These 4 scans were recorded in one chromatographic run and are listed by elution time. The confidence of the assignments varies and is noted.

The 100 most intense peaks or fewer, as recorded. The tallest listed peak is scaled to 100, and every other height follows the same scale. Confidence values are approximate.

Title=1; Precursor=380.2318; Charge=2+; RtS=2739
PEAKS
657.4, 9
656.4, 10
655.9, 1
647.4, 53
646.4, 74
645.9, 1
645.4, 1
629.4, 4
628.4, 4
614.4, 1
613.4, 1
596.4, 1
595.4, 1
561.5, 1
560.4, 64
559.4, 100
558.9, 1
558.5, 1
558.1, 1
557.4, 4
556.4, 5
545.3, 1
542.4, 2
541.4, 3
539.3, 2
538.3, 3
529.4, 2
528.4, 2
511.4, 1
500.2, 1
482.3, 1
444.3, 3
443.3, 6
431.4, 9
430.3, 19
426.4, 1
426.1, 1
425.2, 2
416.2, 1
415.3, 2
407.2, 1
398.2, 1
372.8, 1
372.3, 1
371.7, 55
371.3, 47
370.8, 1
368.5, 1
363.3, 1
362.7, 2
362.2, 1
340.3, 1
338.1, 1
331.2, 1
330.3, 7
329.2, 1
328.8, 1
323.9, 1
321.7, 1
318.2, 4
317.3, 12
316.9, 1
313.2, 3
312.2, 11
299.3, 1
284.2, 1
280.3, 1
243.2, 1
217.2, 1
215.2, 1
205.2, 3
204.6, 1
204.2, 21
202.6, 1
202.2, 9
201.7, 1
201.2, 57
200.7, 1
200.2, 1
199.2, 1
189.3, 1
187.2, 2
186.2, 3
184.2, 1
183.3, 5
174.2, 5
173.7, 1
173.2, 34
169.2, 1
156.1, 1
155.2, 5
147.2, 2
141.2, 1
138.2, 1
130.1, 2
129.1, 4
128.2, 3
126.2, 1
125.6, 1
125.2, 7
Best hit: LSELLGK
Confidence in the match: 0.95
Formula: C34H62N8O11 | Precursor mass error: -6.3 ppm | Bond coverage: 6 of 6
Peak assignments: 559.4 [y5], 646.4 [y6], 201.2 [b2], 371.3 [parent-H2O^2], 173.2 [a2], 204.2 [y2], 430.3 [y4], 317.3 [y3], 312.2 [b3-H2O], 330.3 [b3], 443.3 [b4], 556.4 [b5], 183.3 [b2-H2O], 628.4 [y6-H2O], 129.1 [y1-H2O], 186.2 [y2-H2O], 538.3 [b5-H2O], 541.4 [y5-H2O], 147.2 [y1]

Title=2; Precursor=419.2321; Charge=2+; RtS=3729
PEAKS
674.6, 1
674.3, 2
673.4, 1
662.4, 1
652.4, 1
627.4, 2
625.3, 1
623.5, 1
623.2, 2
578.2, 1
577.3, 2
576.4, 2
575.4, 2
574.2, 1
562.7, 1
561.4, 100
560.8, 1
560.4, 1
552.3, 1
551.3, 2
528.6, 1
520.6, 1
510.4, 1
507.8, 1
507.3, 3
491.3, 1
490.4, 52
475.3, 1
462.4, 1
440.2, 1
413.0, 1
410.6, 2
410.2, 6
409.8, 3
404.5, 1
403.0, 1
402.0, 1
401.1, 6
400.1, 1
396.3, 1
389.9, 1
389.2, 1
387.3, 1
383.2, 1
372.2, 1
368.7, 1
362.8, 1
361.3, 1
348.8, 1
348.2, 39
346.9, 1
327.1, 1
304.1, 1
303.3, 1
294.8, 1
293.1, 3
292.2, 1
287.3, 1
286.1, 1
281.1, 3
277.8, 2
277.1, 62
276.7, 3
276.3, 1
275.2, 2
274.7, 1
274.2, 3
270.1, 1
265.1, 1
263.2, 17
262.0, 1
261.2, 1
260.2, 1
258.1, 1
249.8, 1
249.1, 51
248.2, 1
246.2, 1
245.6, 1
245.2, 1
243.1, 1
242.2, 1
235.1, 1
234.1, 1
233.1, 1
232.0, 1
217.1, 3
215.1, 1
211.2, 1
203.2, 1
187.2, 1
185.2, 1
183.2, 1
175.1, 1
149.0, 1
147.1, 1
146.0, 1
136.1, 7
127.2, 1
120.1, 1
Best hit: YLAPFAR
Confidence in the match: 0.60
Peak assignments: 561.4 [y5], 277.1 [b2], 490.4 [y4], 249.1 [a2], 348.2 [b3], 410.2 [parent-H2O^2], 281.1 [y5^2], 491.3 [y4 M+1]

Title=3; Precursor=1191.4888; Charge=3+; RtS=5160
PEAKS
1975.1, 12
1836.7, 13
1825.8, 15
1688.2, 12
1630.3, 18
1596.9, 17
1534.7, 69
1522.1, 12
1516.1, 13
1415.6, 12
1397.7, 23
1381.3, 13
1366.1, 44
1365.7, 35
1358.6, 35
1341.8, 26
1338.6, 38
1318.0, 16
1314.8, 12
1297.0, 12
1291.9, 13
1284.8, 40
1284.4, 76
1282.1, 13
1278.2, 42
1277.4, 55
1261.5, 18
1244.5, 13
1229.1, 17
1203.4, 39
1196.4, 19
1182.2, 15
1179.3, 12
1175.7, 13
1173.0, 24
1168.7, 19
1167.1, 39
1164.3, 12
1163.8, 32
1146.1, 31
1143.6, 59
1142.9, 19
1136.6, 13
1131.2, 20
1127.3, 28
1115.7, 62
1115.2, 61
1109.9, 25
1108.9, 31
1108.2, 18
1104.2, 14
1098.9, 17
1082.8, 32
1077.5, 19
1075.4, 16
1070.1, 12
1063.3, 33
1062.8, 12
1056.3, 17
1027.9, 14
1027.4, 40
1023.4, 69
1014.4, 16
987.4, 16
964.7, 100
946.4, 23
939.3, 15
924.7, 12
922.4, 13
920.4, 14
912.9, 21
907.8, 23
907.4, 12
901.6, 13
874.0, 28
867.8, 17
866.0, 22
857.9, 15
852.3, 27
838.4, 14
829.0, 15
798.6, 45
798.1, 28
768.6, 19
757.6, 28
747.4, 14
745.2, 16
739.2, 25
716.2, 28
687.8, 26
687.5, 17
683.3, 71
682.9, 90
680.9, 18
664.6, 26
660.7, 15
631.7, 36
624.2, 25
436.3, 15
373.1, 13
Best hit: no reliable match

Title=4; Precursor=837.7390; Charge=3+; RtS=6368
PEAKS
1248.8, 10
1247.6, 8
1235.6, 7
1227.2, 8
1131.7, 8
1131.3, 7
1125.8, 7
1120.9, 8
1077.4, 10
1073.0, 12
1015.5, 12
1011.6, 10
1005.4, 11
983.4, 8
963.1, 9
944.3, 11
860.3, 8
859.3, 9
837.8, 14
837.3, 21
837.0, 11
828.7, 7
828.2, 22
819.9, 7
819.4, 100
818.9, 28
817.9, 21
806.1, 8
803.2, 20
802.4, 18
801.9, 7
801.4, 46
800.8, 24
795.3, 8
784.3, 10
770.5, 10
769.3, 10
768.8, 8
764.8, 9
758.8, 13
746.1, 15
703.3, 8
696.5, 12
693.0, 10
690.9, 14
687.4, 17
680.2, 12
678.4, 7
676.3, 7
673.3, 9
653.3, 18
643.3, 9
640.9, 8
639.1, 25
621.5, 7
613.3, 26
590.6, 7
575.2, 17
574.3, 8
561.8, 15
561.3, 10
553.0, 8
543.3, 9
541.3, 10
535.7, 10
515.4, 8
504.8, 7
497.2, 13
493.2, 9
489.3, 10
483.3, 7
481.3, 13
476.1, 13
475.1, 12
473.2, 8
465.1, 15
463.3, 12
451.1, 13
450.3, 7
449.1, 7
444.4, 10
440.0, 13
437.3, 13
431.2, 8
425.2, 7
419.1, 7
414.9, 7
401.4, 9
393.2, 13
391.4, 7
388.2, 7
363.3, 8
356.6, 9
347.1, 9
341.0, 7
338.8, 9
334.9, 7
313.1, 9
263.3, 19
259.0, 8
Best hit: unidentified

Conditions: Sample source (organism): Prymnesium parvum. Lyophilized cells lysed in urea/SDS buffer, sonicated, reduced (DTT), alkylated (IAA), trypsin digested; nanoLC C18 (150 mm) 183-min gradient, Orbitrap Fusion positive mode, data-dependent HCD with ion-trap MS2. Experimental condition: strain: 12B1; material: lyophilized cell pellet; extract: tryptic peptides (urea/SDS lysate). The protease used was trypsin. Data were collected with CID fragmentation on Orbitrap Fusion. MS2 resolution: low (0.5 m/z tolerance).